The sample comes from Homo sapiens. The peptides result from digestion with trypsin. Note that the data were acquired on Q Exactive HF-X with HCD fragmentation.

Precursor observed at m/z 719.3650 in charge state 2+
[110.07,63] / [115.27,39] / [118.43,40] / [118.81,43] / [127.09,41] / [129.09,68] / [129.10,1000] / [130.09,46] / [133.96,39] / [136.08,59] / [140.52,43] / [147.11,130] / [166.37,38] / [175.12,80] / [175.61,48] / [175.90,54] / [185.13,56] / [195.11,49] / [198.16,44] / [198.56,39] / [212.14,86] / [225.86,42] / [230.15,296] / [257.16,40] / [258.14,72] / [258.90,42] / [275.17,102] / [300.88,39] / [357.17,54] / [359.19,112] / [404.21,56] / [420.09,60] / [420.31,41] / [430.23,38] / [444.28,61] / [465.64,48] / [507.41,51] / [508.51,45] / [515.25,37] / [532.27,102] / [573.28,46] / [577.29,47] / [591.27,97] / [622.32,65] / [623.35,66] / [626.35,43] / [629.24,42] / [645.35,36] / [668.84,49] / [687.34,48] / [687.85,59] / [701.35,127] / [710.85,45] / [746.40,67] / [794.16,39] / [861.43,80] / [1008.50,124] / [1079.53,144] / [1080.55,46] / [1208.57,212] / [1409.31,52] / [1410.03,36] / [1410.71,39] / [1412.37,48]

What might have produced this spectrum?
TKEAFDTIQEQK
P(correct): 99%
Alternative assignments: -

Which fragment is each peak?
129.10,y1-H2O
130.09,y1-NH3
147.11,y1
212.14,b2-H2O
230.15,b2
257.16,y2-H2O
258.14,y2-NH3
275.17,y2
359.19,b3
404.21,y3
430.23,b4
515.25,y4-NH3
532.27,y4
573.28,b10-H2O²⁺
577.29,b5
645.35,y5
668.84,y11²⁺
710.85,parent-NH3²⁺
746.40,y6
861.43,y7
1008.50,y8
1079.53,y9
1208.57,y10